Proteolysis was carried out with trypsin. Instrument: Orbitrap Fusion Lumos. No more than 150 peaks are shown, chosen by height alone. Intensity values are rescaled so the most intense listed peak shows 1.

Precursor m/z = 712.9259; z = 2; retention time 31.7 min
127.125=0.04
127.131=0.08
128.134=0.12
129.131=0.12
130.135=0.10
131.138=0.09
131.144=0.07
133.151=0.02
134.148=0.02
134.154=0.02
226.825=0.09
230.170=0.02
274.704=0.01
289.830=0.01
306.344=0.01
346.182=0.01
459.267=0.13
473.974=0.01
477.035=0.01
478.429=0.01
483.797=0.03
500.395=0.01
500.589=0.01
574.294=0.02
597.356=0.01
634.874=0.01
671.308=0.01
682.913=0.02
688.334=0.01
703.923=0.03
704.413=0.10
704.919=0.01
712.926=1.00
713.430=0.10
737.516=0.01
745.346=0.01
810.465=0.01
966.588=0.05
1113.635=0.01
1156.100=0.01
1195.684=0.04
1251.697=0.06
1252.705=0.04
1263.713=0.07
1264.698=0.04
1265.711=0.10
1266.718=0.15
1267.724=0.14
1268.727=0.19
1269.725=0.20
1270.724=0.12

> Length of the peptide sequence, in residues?
It contains 7 residues.

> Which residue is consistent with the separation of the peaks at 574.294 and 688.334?
The gap comes to 114.040. The residue that fits is asparagine (N), residue mass 114.043.

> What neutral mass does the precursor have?
1423.837 Da [(m/z − 1.00728) × 2].

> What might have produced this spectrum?
- (+304.21)-K(+304.21)NDINGR [secure, 99%]

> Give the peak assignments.
127.125,reporter ion
127.131,reporter ion
128.134,reporter ion
129.131,reporter ion
130.135,reporter ion
131.138,reporter ion
131.144,reporter ion
133.151,reporter ion
134.148,reporter ion
134.154,reporter ion
346.182,y3
459.267,y4
574.294,y5
597.356,b5++
671.308,y6-NH3
688.334,y6
703.923,p-H2O++
704.413,p-NH3++
704.919,p-NH3++ isotope
712.926,p++
713.430,p++ isotope
737.516,b1
966.588,b3